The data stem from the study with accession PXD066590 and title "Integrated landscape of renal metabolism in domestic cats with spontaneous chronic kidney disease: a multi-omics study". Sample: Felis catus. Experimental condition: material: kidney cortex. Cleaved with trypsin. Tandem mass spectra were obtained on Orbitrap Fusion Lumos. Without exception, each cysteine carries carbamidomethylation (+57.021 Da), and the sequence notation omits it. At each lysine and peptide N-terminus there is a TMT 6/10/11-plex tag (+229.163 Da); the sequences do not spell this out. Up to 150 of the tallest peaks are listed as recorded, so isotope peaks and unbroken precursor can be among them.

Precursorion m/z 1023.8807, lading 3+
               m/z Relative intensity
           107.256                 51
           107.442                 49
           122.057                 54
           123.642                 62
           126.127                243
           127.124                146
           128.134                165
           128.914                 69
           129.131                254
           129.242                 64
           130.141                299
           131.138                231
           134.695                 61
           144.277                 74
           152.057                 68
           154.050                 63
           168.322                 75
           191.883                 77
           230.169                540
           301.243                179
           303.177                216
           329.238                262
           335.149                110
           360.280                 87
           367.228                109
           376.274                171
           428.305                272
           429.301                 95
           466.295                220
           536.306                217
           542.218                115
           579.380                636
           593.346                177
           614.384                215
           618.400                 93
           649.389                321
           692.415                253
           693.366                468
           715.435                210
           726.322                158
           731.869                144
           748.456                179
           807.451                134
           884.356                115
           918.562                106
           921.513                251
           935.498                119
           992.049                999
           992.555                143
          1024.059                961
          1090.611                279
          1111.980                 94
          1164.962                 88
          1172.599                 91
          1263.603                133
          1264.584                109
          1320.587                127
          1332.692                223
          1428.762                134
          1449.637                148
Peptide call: HVIPMNPNTNDLFSAVGDGIVLCK [0.90]
Mods: only the fixed ones | Calculated monoisotopic mass: 3068.6193 Da | Precursor mass error: +0.3 ppm | Intensity explained: 39% | Protein's organism: Felis catus | Precursor neutral mass: 3068.620 Da | Order taken from the database: P4-N6, P7-D11, L12-V16, G17-D18, G19-I20
Identified fragments: 376.274 y1, 536.306 y2, 649.389 y3, 748.456 y4, 918.562 y6, 1090.611 y8, 367.228 b1, 466.295 b2, 579.380 b3, 921.513 b6, 731.869 b11²⁺, 542.218 internal PNTND, 230.169 cleaved tag, 126.127 reporter, 127.124 reporter, 128.134 reporter, 129.131 reporter, 130.141 reporter, 131.138 reporter